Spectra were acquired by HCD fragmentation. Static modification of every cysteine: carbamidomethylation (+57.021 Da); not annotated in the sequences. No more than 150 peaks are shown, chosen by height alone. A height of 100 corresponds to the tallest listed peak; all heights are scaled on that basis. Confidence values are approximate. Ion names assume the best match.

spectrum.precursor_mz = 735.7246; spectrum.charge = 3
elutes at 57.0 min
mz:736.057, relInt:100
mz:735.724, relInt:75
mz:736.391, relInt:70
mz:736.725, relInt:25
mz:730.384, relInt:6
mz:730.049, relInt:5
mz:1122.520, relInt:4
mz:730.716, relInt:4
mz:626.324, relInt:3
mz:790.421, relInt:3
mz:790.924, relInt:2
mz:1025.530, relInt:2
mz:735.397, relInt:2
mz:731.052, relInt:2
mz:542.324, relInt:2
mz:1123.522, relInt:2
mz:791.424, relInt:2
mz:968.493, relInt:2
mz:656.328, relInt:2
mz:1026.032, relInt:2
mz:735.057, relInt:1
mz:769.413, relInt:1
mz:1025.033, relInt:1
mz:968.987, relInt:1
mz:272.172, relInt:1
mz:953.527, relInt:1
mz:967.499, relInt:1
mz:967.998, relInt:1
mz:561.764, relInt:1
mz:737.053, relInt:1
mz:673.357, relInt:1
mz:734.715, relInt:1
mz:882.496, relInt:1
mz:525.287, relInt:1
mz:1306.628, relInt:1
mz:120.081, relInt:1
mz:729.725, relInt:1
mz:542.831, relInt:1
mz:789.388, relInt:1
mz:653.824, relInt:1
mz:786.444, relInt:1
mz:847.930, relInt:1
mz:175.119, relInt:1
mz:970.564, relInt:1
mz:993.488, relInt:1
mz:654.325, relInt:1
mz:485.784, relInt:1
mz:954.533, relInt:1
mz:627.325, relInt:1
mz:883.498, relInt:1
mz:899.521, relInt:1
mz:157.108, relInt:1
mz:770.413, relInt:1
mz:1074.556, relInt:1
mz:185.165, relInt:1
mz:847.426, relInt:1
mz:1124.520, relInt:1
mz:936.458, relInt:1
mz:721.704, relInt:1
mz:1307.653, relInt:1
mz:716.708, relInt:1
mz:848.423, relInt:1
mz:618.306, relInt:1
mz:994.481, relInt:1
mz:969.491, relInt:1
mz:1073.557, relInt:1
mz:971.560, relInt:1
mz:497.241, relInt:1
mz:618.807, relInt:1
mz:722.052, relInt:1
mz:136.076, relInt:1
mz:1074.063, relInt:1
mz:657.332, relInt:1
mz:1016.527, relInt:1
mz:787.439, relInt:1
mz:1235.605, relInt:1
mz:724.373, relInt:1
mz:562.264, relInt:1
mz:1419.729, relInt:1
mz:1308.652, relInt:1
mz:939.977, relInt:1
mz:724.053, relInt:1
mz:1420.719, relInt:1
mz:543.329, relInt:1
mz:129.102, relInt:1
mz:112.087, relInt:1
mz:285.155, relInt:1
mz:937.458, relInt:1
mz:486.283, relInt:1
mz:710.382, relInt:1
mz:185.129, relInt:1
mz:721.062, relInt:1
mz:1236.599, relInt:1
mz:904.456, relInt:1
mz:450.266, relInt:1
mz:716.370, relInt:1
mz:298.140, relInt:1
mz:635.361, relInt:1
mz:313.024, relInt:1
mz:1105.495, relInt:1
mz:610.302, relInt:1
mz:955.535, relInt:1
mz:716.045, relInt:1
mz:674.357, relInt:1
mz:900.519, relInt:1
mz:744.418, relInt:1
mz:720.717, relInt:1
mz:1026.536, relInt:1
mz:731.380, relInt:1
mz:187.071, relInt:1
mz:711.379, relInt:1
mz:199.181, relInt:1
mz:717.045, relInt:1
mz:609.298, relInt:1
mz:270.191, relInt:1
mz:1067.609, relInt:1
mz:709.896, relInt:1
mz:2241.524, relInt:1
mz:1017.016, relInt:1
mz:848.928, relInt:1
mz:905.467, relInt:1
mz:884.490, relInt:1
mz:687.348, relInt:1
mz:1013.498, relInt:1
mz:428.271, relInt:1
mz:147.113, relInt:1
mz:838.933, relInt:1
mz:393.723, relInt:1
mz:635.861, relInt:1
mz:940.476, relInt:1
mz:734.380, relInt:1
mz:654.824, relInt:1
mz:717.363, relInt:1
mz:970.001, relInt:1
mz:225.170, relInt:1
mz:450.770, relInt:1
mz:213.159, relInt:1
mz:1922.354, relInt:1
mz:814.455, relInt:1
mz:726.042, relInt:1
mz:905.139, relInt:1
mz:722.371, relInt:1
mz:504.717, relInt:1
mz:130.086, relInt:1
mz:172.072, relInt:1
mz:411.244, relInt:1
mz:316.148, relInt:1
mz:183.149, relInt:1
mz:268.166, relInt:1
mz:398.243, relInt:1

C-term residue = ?
Arginine, i.e. R.

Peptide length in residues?
Number of residues: 19.

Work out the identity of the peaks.
175.119 -> y1 +R, 272.172 -> y2 +P, 428.271 -> y3 +R, 542.324 -> y4 +N, 673.357 -> y5 +M, 786.444 -> y6 +L, 393.723 -> y6²⁺, 899.521 -> y7 +L, 450.266 -> y7²⁺, 970.564 -> y8 +A, 485.784 -> y8²⁺, 635.361 -> y11²⁺ +GEI, 790.421 -> y13²⁺ +YF, 847.930 -> y14²⁺ +D, 939.977 -> y16²⁺ +PS, 968.493 -> y17²⁺ +G, 1025.033 -> y18²⁺ +L, 270.191 -> b2 +RL, 626.324 -> b6, 789.388 -> b7 +Y, 936.458 -> b8 +F, 993.488 -> b9 +G, 497.241 -> b9²⁺, 1122.520 -> b10 +E, 561.764 -> b10²⁺, 1235.605 -> b11 +I, 618.306 -> b11²⁺, 1306.628 -> b12 +A, 653.824 -> b12²⁺, 1419.729 -> b13 +L, 967.499 -> b17²⁺, 157.108 -> y1-H2O, 411.244 -> y3-NH3, 525.287 -> y4-NH3, 656.328 -> y5-NH3, 769.413 -> y6-NH3, 882.496 -> y7-NH3, 953.527 -> y8-NH3, 838.933 -> y14-H2O²⁺, 1016.527 -> y18-NH3²⁺, 609.298 -> b6-NH3, 1105.495 -> b10-NH3, 729.725 -> parent-H2O³⁺, 730.049 -> parent-NH3³⁺, 735.724 -> parent³⁺, 185.129 -> IA internal, 187.071 -> GE internal, 268.166 -> LGP internal, 112.087 -> immonium R-NH3, 120.081 -> immonium F, 136.076 -> immonium Y, 450.770 -> y7²⁺ M+1, 486.283 -> y8²⁺ M+1, 543.329 -> y4 M+1, 562.264 -> b10²⁺ M+1, 618.807 -> b11²⁺ M+1, 627.325 -> b6 M+1, 635.861 -> y11²⁺ M+1, 654.325 -> b12²⁺ M+1, 654.824 -> b12²⁺ M+2, 657.332 -> y5-NH3 M+1, 674.357 -> y5 M+1, 730.384 -> parent-NH3³⁺ M+1, 730.716 -> parent-NH3³⁺ M+2, 731.052 -> parent-NH3³⁺ M+3, 736.057 -> parent³⁺ M+1, 736.391 -> parent³⁺ M+2, 736.725 -> parent³⁺ M+3, 770.413 -> y6-NH3 M+1, 790.924 -> y13²⁺ M+1, 791.424 -> y13²⁺ M+2, 883.498 -> y7-NH3 M+1, 900.519 -> y7 M+1, 937.458 -> b8 M+1, 940.476 -> y16²⁺ M+1, 954.533 -> y8-NH3 M+1, 955.535 -> y8-NH3 M+2, 967.998 -> b17²⁺ M+1, 968.987 -> y17²⁺ M+1, 969.491 -> y17²⁺ M+2, 971.560 -> y8 M+1, 1025.530 -> y18²⁺ M+1, 1026.032 -> y18²⁺ M+2, 1026.536 -> y18²⁺ M+3, 1123.522 -> b10 M+1, 1124.520 -> b10 M+2, 1236.599 -> b11 M+1

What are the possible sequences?
RLGPSDYFGEIALLMNRPR, very high, 99%

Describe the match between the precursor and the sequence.
The deviation from the calculated m/z of 735.7248 is -0.2 ppm.